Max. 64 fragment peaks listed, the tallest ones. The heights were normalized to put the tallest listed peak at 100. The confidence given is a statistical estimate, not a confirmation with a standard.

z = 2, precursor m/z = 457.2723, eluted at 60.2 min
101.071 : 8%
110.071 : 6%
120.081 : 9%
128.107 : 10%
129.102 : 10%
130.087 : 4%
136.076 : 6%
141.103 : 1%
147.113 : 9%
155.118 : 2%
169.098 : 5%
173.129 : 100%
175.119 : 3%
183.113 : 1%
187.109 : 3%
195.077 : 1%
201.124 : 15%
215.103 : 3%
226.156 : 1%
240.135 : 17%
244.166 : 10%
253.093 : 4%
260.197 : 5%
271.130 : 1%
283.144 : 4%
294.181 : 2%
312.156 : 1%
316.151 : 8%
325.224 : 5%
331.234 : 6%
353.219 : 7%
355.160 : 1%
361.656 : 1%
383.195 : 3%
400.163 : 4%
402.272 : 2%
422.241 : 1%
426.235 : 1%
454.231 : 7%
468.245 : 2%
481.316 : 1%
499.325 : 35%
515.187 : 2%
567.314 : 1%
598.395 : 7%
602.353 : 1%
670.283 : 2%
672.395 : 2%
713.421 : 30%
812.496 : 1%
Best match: TVDVPAALK
Confidence: 99%
Modifications: none; Formula: C41H72N10O13; Calculated monoisotopic mass: 912.5280 Da; Error: +2.2 ppm; Backbone bonds with an ion: 8 of 8; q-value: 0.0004; Protein: Prostaglandin reductase 1 (778466, Q1HPR4); Residues whose order the peaks leave open: none
Fragment annotation:
147.113	y1
260.197	y2
331.234	y3
402.272	y4
499.325	y5
598.395	y6
713.421	y7
812.496	y8
201.124	b2
316.151	b3
129.102	y1-H2O
130.087	y1-NH3
183.113	b2-H2O
173.129	a2
141.103	internal PA-CO
169.098	internal PA
187.109	internal VD-CO
215.103	internal VD
240.135	internal PAA
312.156	internal DVP
353.219	internal PAAL
383.195	internal DVPA

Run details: The sample was prepared from Bombyx mori. Sample details: material: whole animal; time: pupa, day 3 post-pupation; stage: pupa. Proteins were cut into peptides with trypsin. MS2 spectra: HCD, acquired on Orbitrap Exploris 480.